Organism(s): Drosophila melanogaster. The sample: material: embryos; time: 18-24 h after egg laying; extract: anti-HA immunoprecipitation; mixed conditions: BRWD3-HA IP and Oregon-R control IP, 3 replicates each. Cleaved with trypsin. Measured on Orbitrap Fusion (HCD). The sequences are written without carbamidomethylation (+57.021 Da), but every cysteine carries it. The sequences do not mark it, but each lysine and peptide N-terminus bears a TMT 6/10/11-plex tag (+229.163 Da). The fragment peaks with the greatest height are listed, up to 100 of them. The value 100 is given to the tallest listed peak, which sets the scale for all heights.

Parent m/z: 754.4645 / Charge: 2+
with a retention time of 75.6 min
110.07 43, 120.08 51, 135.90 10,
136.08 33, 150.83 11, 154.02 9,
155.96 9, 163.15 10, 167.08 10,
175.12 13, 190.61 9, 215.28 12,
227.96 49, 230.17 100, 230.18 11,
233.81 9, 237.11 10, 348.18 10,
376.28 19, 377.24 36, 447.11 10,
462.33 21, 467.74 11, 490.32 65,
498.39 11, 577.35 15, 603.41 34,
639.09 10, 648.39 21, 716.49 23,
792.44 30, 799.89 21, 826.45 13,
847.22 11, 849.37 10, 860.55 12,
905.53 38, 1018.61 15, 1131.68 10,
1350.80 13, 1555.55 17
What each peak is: {"y1": 376.28, "y4": 577.35, "y5": 648.39, "y7": 792.44, "y8": 905.53, "y9": 1018.61, "y10": 1131.68, "b1": 377.24, "b2": 490.32, "b3": 603.41, "b4": 716.49, "b6": 860.55, "a2": 462.33, "imm. F": 120.08, "intact tag": 230.17}
Candidates:
  FLIIGSAGSGK [confident, 99%]
Modifications: only the fixed ones | Chemical formula: C64[13C]8H120N14[15N]2O18 | Theoretical neutral mass: 1506.9176 Da | Backbone bonds with an ion: 7 of 10 | Precursor neutral mass: 1506.914 Da